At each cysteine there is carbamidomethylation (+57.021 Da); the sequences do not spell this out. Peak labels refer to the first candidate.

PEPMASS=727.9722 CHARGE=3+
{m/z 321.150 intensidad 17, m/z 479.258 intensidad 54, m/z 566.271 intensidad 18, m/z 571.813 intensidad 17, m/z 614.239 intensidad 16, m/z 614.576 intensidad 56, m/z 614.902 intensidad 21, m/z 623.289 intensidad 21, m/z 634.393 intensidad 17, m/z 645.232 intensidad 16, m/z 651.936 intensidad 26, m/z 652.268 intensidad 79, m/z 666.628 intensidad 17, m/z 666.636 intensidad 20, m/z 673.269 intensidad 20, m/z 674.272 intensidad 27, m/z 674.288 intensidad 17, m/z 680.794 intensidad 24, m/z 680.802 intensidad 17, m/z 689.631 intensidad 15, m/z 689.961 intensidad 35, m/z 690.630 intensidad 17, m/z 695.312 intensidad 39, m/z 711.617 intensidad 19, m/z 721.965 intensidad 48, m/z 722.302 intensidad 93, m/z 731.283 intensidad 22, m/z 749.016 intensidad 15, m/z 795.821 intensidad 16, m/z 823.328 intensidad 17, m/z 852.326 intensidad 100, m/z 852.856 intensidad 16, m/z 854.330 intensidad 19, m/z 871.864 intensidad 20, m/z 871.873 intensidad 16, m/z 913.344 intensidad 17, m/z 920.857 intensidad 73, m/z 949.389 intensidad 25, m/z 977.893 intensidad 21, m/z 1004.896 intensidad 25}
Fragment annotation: 673.269 y9++, 852.326 y12++ +NED, 920.857 y13++ +H, 614.239 y13+++, 651.936 y14+++ +L, 689.631 y15+++ +L, 479.258 b4+, 623.289 b10++, 680.794 b11++ +D, 695.312 precursor-H3PO4+++, 721.965 precursor-H2O+++, 722.302 precursor-NH3+++, 689.961 y15+++ 13C
Suggested sequence: DLLHNEDRHDDY(+79.97)FQER
Confidence in the match: fairly confident, 90%
Lower-ranked matches: none
Calculated monoisotopic mass: 2180.8913 Da
Error: +1.6 ppm
Matched intensity: 48%
Cleavages seen: 7 of 15
Protein match: Cleavage and polyadenylation specificity factor subunit 7 (CPSF7, Q8N684)
Order not shown by the fragments: N5-D7, R8-D10, Y12-R16

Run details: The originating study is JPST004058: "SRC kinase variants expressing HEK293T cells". The sample comes from Homo sapiens. Experimental condition: strain: HEK293T; material: cell lysate; extract: TiO2 phosphopeptide enrichment. The digestion used trypsin.